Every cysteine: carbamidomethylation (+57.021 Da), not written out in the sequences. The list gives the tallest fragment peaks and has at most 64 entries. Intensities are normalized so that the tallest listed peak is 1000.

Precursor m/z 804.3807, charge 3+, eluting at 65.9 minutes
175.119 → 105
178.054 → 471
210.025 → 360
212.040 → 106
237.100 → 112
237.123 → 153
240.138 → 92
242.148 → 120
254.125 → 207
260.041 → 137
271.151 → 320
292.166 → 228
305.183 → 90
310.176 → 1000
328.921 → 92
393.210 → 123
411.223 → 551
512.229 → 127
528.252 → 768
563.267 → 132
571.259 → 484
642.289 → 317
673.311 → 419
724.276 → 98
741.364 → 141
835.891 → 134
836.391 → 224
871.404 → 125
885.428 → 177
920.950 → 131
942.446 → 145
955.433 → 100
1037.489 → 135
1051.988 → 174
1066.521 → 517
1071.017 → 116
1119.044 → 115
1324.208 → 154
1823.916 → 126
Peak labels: y2 at 310.176; y3 at 411.223; y4 at 571.259; y5 at 642.289; y6 at 741.364; y9 at 1066.521; y16++ at 942.446; b2 at 271.151; b5 at 528.252; b12++ at 673.311; b15++ at 835.891; b16++ at 885.428; b17++ at 920.950; y2-H2O at 292.166; y3-H2O at 393.210; b2-NH3 at 254.125; b9-H2O at 955.433; b15++ isotope at 836.391
Candidate sequences:
1. NRAADETNTTRDPVEVACTYK	0.90
Modified residues: only the fixed ones | Elemental formula: C98H159N31O38S | Precursor error: +0.8 ppm | Matched intensity: 66% | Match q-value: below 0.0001 | Source protein: GTP-binding protein-like protein (LtaPh_2602600, A0A640KJ98) | Species: Leishmania tarentolae | Stretches of unproven order: N1-R2, A3-D5, E6-D12, P13-E15, Y20-K21

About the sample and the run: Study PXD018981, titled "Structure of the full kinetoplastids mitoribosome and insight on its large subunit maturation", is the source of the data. The study's record names Leishmania tarentolae and Trypanosoma cruzi cruzi. The protein sample was treated with trypsin for digestion. Which instrument and fragmentation? Q Exactive and HCD.